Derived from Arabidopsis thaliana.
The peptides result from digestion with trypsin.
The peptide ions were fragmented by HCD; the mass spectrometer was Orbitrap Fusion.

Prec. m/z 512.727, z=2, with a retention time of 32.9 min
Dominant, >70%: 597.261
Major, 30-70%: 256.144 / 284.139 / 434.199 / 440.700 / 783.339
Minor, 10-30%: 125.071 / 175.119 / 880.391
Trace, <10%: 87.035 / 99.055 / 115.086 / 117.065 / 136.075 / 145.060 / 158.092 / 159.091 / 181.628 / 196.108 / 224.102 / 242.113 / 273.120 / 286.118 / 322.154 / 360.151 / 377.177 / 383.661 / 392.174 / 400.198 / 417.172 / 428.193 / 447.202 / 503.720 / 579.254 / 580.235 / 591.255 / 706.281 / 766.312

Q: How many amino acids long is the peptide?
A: 9 residues long.

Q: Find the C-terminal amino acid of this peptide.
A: R, that is, arginine.

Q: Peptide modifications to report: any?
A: No, none.

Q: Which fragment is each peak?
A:
m/z 175.119: y1
m/z 377.177: y3
m/z 434.199: y4
m/z 597.261: y5
m/z 783.339: y6
m/z 392.174: y6 2+
m/z 880.391: y7
m/z 440.700: y7 2+
m/z 145.060: b2
m/z 242.113: b3
m/z 428.193: b4
m/z 591.255: b5
m/z 158.092: y1-NH3
m/z 273.120: y2-NH3
m/z 360.151: y3-NH3
m/z 417.172: y4-NH3
m/z 579.254: y5-H2O
m/z 580.235: y5-NH3
m/z 766.312: y6-NH3
m/z 383.661: y6-NH3 2+
m/z 224.102: b3-H2O
m/z 117.065: a2
m/z 400.198: a4
m/z 503.720: prec-H2O 2+
m/z 256.144: internal PW-CO
m/z 284.139: internal PW
m/z 447.202: internal PWY
m/z 706.281: internal PWYGSD
m/z 136.075: immonium Y
m/z 159.091: immonium W

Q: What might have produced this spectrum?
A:
* GSPWYGSDR (0.99)

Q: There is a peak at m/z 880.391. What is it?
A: The m/z 880.391 peak is y7, meaning the last 7 residues (PWYGSDR), charge 1+.